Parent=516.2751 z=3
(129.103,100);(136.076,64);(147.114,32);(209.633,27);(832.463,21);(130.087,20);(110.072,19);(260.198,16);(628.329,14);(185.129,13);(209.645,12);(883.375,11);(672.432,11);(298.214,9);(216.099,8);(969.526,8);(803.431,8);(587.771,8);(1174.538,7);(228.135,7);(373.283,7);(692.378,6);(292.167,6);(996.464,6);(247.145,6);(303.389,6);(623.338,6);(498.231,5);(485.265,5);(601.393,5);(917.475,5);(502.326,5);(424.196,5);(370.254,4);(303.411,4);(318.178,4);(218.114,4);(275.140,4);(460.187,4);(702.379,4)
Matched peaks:
m/z 129.103: y1-H2O
m/z 136.076: immonium Y
m/z 147.114: y1
m/z 832.463: y7
m/z 130.087: y1-NH3
m/z 110.072: immonium H
m/z 260.198: y2
m/z 628.329: y11++
m/z 672.432: y6
m/z 216.099: NT internal
m/z 969.526: y8
m/z 587.771: b10++
m/z 1174.538: b10
m/z 373.283: y3
m/z 692.378: y12++
m/z 292.167: b2
m/z 485.265: y8++
m/z 601.393: y5
m/z 502.326: y4
m/z 424.196: NTAH internal
m/z 275.140: b2-NH3
m/z 460.187: C(cam)AVE internal
Possible peptides:
1. YKNTAHC(cam)AVEILK - 0.99
Modifications: carbamidomethylation on C7
Formula: C68H111N19O20S
Error: +4.0 ppm
Matched intensity: 73%
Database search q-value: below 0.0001
From protein: Citrate transport protein (sea, Q7KSQ0)
Taxon: Drosophila melanogaster
Observed mass: 1545.803 Da
Looks chimeric with: INTGDLVNGK (2+, m/z 515.78): b2 228.135, y3 318.178, y7 702.379, y8 803.431, y9 917.475

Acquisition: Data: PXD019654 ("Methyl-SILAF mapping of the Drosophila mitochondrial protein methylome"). Biological source: Drosophila melanogaster. Proteolytic enzyme: trypsin. The fragments were produced by HCD.